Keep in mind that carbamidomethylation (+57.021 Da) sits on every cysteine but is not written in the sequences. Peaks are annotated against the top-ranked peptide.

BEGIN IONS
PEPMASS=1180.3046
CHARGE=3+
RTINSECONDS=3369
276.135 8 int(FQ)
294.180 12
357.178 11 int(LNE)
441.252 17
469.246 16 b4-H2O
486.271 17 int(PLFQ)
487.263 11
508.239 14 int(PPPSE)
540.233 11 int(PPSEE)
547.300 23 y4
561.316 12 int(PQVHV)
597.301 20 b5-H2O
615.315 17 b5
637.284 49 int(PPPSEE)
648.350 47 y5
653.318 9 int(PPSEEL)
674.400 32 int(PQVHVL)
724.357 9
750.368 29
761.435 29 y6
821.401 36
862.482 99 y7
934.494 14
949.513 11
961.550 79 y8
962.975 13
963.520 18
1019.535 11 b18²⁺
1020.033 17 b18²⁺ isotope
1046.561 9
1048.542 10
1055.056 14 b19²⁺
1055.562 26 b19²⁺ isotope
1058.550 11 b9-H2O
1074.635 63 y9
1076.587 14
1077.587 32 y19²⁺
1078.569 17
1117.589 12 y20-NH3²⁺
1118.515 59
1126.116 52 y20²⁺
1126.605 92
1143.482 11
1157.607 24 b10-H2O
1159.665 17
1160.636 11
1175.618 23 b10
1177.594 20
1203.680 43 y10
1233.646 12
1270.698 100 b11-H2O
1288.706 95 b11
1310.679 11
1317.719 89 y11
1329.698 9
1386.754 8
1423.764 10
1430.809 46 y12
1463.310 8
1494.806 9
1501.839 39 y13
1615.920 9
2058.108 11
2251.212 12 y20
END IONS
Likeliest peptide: EPLFQPQVHVLPPPSEELALNELVTLTCLVR [secure]
Formula: C161H260N40O47S
Precursor mass error: +0.4 ppm
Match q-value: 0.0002
Precursor neutral mass: 3537.892 Da
Stretches of unproven order: E1-Q5, P6-V10, P13-L18, C28-R31

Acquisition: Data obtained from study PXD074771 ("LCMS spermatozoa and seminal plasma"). Sample: Equus caballus. Sample details: material: seminal plasma. The peptides result from digestion with trypsin. For these measurements the instrument was Q Exactive HF and fragmentation was done by HCD.